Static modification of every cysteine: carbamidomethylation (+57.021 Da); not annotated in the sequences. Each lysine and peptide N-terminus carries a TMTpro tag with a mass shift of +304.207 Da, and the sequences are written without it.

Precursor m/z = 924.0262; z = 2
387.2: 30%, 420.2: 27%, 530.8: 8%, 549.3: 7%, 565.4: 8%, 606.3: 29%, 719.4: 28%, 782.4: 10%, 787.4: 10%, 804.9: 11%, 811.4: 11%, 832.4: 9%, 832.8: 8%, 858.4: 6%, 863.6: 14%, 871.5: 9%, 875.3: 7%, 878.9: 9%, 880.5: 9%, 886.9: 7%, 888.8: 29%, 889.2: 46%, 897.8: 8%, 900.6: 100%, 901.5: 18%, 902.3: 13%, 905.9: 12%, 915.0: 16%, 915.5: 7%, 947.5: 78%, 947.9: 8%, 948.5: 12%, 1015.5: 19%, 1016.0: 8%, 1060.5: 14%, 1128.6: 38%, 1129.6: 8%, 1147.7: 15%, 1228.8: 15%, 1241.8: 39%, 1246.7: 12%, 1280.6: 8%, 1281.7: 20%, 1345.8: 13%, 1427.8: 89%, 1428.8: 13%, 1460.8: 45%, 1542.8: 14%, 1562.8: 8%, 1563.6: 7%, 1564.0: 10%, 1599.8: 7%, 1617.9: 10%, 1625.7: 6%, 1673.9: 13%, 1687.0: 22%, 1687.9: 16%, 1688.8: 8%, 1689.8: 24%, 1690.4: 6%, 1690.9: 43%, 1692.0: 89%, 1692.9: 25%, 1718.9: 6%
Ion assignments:
387.2: y3
420.2: b1
606.3: b3
719.4: b4
787.4: y7
832.4: b5
900.6: y8
901.5: y8 M+1
915.0: parent-H2O++
947.5: b6
1015.5: y9
1060.5: b7
1128.6: y10
1147.7: b8
1241.8: y11
1246.7: b9
1345.8: b10
1427.8: y13
1428.8: y13 M+1
1460.8: b11
Possible peptides: {"DGEIIDLSVVDLVR": "firm, 99%"}
Mods: only the fixed ones | Molecular formula: C75[13C]7H140N18[15N]2O27 | Monoisotopic mass: 1846.0372 Da | Precursor mass error: +0.3 ppm

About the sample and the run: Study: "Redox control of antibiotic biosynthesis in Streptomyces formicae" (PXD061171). The sample was taken from Streptomyces formicae. Recorded for this sample: material: whole-cell biomass; medium: SFM agar; time: 5 days growth. The sample was digested using trypsin. Fragmentation was carried out by CID, with Orbitrap Eclipse as the instrument. The fragment scans are low resolution (about ±0.5 m/z).